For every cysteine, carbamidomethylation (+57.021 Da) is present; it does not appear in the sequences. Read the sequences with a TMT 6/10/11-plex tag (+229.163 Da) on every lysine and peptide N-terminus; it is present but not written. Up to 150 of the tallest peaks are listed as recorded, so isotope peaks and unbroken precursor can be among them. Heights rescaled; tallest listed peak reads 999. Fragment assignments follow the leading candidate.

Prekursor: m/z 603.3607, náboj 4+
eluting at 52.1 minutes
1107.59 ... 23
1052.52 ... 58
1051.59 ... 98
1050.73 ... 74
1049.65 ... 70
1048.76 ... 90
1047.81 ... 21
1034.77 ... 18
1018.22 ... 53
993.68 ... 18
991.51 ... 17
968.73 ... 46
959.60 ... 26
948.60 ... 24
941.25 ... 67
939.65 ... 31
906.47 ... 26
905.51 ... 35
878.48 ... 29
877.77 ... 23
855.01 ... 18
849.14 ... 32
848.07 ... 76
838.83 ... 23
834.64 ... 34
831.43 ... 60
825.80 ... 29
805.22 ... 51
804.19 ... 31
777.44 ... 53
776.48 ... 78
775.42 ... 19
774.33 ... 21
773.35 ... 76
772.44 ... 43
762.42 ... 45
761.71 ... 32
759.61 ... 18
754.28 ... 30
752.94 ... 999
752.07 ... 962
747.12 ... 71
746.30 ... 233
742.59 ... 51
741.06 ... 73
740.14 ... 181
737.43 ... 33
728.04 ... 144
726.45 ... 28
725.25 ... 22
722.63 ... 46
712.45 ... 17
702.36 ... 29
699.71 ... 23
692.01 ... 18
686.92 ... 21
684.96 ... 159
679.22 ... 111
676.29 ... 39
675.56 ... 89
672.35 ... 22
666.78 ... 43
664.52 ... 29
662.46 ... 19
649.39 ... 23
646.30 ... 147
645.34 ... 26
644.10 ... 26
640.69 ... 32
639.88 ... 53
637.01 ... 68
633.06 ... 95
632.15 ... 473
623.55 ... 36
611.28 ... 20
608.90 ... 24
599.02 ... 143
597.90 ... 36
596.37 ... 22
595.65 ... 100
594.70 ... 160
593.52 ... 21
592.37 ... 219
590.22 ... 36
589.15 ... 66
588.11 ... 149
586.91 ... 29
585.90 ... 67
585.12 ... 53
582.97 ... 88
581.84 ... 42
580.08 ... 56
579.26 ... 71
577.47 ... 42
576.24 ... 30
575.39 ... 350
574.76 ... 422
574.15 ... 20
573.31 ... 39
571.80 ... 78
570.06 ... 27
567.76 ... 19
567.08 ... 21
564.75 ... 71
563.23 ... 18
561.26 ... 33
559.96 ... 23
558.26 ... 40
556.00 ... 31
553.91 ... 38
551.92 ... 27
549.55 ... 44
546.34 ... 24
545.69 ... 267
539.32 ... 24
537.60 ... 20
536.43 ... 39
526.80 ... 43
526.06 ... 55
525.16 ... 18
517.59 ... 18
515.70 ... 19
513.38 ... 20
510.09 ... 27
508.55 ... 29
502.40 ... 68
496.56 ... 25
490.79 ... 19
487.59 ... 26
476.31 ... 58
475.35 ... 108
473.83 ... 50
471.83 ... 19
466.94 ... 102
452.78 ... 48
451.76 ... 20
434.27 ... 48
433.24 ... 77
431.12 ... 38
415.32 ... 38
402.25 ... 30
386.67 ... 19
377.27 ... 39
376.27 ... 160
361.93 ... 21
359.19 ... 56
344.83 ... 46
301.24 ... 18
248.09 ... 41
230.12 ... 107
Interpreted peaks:
* 376.27 = y1 +K
* 475.35 = y2 +V
* 675.56 = y4 +SL
* 776.48 = y5 +T
* 905.51 = y6 +E
* 632.15 = y7++ +K
* 740.14 = y9++ +TD
* 684.96 = y12+++ +KSE
* 466.94 = b4++
* 574.76 = b6++ +TD
* 545.69 = b8+++ +KE
* 646.30 = b11+++ +TSL
* 599.02 = parent-H2O++++
* 377.27 = y1 13C
* 906.47 = y6 13C
Potential peptides:
  EKSETDKETSLVK, 0.99
Calculated mass: 2409.4138 Da
Explained intensity: 23%
Bond coverage: 8 of 12
Protein match: Centrosomal protein of 170 kDa (CEP170, Q5SW79)
Residues: 730-742
Measured neutral mass: 2409.414 Da
Order not fixed by the main ion series: K2-E4, T5-D6, S10-L11

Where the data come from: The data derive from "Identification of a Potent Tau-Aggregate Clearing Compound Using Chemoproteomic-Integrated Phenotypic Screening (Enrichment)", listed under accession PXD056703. The origin of the sample is Homo sapiens. Experimental condition: strain: SH-SY5Y; material: cell lysate; extract: streptavidin enrichment of probe-labelled proteins. Digested with trypsin. How were the spectra acquired? On Orbitrap Fusion Lumos, using CID. Fragment masses are of low resolution, good to about 0.5 m/z.